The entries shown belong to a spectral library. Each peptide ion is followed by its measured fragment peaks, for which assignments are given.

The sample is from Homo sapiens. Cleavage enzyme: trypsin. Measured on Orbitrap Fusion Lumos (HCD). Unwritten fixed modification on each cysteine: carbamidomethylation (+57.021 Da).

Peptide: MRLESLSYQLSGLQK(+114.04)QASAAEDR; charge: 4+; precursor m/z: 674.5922
161.820 7
169.379 7
175.116 7 y1
178.213 100
187.144 36
194.002 7
215.139 41
290.143 11 y2
292.132 10
331.201 15
383.267 10
490.225 16 y4
561.270 14 y5
587.214 11
648.298 38 y6
666.362 23
707.372 16
708.328 12
719.336 31 y7
730.390 14 b6
737.870 18 y13²⁺
739.404 12
781.379 10
794.415 13 y14²⁺
794.900 12 b14-H2O²⁺
799.422 23 b7-H2O
817.420 26 b7
822.407 47
833.928 15
847.395 19 y8
849.924 17 y15-NH3²⁺
921.474 50
980.475 15 b8
1034.552 26
1089.526 17 y9
1108.539 24 b9
1135.607 58
1136.587 11
1630.569 10
Estimated probability: 99%

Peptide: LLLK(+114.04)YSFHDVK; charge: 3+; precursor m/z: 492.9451
129.102 21 y1-H2O
130.086 6 y1-NH3
136.075 13 immonium Y
141.102 8
143.117 5
147.112 19 y1
159.092 9
175.119 6
178.206 22
178.226 35
183.148 6
186.122 7
191.117 5
199.180 100 a2
213.087 5
214.116 5
215.174 7
227.175 31 b2
232.140 5
243.145 6
246.181 31 y2
253.092 7 int. HD
271.141 24
275.171 7
342.652 5
361.207 7 y3
390.194 7
417.261 6
461.233 7
469.316 7
476.211 6
487.192 6 int. SFHD
498.264 9 y4
503.242 7
540.780 8
541.298 4
557.440 4
569.291 18 y8²⁺
586.265 7
589.300 9
597.827 8
625.831 23 y9²⁺
645.333 8 y5
650.257 5
651.258 6
679.305 11
682.368 10 y10²⁺
698.304 12
707.340 6
717.362 5
732.369 27 y6
750.330 5
759.418 5
777.377 6
835.400 8
861.420 11
862.436 5
892.397 11
895.429 50 y7
906.458 4
908.480 5
974.497 5
1005.476 10
1137.575 13 y8
Estimated probability: 99%

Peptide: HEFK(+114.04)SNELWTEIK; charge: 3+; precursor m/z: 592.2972
147.113 25 y1
155.080 11
159.091 22 immonium W
173.085 11
178.213 100
191.360 8
196.374 8
200.139 11
214.118 11
226.119 9
260.196 19 y2
267.109 25 b2
278.154 16
285.009 14
299.061 12
324.146 27
355.070 84
414.696 11
431.203 23
439.169 12
440.202 11
476.202 13
480.215 14
490.287 34 y4
499.245 19
522.219 23
527.750 12
536.264 16
544.243 20
554.622 13
562.284 18
575.267 17
583.773 42
584.263 12
621.289 30
676.368 79 y5
745.405 41
789.451 30 y6
792.386 13
828.379 21
860.431 27
861.419 15
868.398 24
918.491 21 y7
1087.476 16
1099.527 18 b8
1119.564 16 y9
1184.522 12
1186.542 15
Estimated probability: 99%